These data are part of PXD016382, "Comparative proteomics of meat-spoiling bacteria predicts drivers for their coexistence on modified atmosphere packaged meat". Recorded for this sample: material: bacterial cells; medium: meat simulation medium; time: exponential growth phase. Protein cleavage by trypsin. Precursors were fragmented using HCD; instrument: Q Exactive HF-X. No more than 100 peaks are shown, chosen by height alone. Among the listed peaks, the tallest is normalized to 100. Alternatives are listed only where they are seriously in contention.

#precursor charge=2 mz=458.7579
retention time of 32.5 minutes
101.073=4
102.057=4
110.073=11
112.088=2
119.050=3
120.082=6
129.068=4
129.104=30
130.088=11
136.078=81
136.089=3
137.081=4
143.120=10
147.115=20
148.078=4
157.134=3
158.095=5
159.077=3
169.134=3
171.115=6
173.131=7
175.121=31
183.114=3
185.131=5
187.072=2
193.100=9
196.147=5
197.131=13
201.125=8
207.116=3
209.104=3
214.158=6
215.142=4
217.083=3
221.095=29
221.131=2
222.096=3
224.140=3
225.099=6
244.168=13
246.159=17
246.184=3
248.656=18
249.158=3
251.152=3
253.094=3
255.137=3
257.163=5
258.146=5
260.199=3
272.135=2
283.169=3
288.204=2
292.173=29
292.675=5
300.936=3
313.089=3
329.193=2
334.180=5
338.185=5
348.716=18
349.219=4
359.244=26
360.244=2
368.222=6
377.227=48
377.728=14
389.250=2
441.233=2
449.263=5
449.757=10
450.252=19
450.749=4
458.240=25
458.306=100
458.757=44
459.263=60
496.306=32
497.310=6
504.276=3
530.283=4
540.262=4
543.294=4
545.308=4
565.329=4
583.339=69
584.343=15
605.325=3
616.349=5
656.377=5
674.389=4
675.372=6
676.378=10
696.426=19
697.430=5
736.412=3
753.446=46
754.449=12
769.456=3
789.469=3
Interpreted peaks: 110.073 [imm(H)] | 112.088 [imm(R-NH3)] | 136.078 [imm(Y)] | 137.081 [imm(Y) M+1] | 143.120 [int. GL-CO] | 157.134 [int. LA-CO] | 158.095 [y1-NH3] | 171.115 [int. GL] | 173.131 [int. LS-CO] | 175.121 [y1] | 183.114 [int. LS-H2O] | 185.131 [int. LA] | 193.100 [a2] | 201.125 [int. LS] | 221.095 [b2] | 222.096 [b2 M+1] | 225.099 [int. SH] | 246.159 [y2] | 248.656 [y4^2] | 249.158 [y4^2 M+1] | 251.152 [int. HL] | 258.146 [int. GLS] | 283.169 [y5-H2O^2] | 292.173 [y5^2] | 292.675 [y5^2 M+1] | 334.180 [b3] | 338.185 [int. LSH] | 348.716 [y6^2] | 349.219 [y6^2 M+1] | 359.244 [y3] | 360.244 [y3 M+1] | 368.222 [y7-H2O^2] | 377.227 [y7^2] | 377.728 [y7^2 M+1] | 449.757 [precursor-H2O^2] | 458.757 [precursor^2] | 496.306 [y4] | 497.310 [y4 M+1] | 540.262 [b5-H2O] | 565.329 [y5-H2O] | 583.339 [y5] | 584.343 [y5 M+1] | 696.426 [y6] | 697.430 [y6 M+1] | 753.446 [y7] | 754.449 [y7 M+1]
Plausible peptides:
- YGLSHLAR, probability 99%
Mods: none; Calculated mass: 915.4926 Da; Matched intensity: 61%; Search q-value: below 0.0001; Precursor neutral mass: 915.501 Da; Order taken from the database: none